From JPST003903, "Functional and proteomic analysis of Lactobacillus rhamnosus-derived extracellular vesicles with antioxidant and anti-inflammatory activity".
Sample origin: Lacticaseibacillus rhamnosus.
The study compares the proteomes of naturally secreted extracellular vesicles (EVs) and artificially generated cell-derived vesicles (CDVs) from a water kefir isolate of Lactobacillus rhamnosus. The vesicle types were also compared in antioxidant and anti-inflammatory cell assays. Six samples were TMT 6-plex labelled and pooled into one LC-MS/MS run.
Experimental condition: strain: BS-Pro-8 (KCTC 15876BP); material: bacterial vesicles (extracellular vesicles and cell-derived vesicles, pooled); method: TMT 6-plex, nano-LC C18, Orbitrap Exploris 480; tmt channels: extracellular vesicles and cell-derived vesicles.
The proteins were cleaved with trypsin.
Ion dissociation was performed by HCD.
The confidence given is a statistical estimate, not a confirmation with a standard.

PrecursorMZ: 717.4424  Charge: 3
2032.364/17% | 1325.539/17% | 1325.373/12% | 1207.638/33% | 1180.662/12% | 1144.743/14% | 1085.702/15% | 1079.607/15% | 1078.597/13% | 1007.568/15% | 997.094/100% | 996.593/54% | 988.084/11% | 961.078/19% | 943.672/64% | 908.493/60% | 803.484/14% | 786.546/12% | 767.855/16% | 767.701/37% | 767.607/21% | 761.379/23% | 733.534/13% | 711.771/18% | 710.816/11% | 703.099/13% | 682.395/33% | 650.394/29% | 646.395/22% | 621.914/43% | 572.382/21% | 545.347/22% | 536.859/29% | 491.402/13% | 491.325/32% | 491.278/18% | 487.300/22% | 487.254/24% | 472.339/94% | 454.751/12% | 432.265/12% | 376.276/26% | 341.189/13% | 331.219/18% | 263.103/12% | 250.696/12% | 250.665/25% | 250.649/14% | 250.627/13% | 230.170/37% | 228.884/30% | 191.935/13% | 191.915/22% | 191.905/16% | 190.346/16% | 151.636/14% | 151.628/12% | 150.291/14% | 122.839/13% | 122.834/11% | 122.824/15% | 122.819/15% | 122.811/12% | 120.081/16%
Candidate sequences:
  (tmt)-TTITFDVAEPIK(tmt)K(tmt) (confidence 0.99)
PTMs: a TMT 6/10/11-plex tag on the N-terminus, a TMT 6/10/11-plex tag on K12 and a TMT 6/10/11-plex tag on K13
Elemental formula: C91[13C]12H171N18[15N]3O27
Theoretical neutral mass: 2149.2967 Da
Mass error: +4.0 ppm
Intensity explained: 40%
Bonds covered: 10 of 12
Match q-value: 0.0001
Measured neutral mass: 2149.305 Da
Residues whose order the peaks leave open: F5-D6, P10-I11
Fragment ions: 120.081 is Imm-F | 230.170 is cleaved tag | 331.219 is b1 | 376.276 is y1 | 432.265 is b2 | 472.339 is y4 2+ | 536.859 is y5 2+ | 545.347 is b3 | 572.382 is y6 2+ | 621.914 is y7 2+ | 646.395 is b4 | 711.771 is prec-NH3 3+ | 733.534 is y2 | 803.484 is y10 2+ | 908.493 is b6 | 943.672 is y4 | 1007.568 is b7 | 1078.597 is b8 | 1079.607 is b8 M+1 | 1207.638 is b9